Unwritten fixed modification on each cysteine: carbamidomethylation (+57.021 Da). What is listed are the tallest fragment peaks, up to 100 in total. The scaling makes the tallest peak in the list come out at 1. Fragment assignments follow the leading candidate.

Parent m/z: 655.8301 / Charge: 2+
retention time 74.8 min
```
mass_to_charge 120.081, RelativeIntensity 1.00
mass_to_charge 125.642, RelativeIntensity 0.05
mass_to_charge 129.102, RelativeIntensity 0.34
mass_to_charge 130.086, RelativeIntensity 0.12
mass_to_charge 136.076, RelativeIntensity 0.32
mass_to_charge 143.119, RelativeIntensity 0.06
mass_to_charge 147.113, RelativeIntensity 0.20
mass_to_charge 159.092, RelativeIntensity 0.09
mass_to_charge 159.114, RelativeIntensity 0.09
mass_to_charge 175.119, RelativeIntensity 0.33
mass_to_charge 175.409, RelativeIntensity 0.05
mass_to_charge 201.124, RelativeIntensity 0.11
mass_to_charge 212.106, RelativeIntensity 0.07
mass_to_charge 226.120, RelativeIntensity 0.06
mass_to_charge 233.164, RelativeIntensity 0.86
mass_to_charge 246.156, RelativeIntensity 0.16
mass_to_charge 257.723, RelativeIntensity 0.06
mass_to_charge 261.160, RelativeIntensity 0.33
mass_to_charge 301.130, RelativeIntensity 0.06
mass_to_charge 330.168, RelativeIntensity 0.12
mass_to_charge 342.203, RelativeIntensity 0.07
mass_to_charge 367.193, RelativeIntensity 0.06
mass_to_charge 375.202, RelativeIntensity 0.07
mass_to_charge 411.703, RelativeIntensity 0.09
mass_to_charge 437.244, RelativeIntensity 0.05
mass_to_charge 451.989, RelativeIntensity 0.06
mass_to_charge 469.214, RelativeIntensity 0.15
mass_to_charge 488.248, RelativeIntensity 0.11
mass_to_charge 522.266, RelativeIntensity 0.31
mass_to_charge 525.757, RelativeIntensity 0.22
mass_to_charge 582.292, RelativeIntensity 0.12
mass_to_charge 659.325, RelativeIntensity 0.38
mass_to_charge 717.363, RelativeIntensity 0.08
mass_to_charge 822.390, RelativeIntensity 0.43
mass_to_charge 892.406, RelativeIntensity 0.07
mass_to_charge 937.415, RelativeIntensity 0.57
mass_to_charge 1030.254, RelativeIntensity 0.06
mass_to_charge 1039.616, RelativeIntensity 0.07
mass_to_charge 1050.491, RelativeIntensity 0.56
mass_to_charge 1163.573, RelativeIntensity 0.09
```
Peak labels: 175.119 = y1 +R | 246.156 = y2 +A | 375.202 = y3 +E | 522.266 = y4 +F | 659.325 = y5 +H | 330.168 = y5++ | 822.390 = y6 +Y | 411.703 = y6++ | 937.415 = y7 +D | 469.214 = y7++ | 1050.491 = y8 +I | 525.757 = y8++ | 1163.573 = y9 +I | 582.292 = y9++ | 261.160 = b2 +FI | 233.164 = a2 | 301.130 = int YH | 342.203 = int IID | 120.081 = imm(F) | 136.076 = imm(Y)
Possible identities:
1. FIIDYHFEAR (confidence 99%)
Formula: C63H87N15O16
Calculated monoisotopic mass: 1309.6455 Da
Mass error: +0.1 ppm
Intensity explained: 77%
Backbone bonds with an ion: 9 of 9
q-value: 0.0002
Neutral mass: 1309.646 Da
Order not shown by the fragments: none

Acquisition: The digesting enzyme was trypsin. The instrument was Q Exactive HF.